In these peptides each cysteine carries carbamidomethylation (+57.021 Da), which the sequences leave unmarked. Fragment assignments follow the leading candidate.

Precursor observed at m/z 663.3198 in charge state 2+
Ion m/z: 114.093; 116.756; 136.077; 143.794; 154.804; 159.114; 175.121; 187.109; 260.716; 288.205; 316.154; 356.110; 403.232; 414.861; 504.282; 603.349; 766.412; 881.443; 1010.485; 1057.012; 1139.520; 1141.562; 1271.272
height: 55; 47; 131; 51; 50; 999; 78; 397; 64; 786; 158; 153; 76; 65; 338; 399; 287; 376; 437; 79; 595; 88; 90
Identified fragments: 159.114 [a2], 288.205 [y2], 1139.520 [y9], 1010.485 [y8], 603.349 [y5], 187.109 [b2], 881.443 [y7], 504.282 [y4], 766.412 [y6], 316.154 [b3], 136.077 [imm(Y)], 175.121 [y1], 403.232 [y3]
Peptide matches:
* SVEEDYVTN(+0.98)IR	confident
Mods: deamidation on N9
Formula: C56H88N14O23
Precursor error: +7.8 ppm
Bond coverage: 9 of 10
Taxon: Homo sapiens
Order taken from the database: S1-V2

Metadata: organism=Homo sapiens. Cleavage enzyme: trypsin. Fragmentation used: HCD.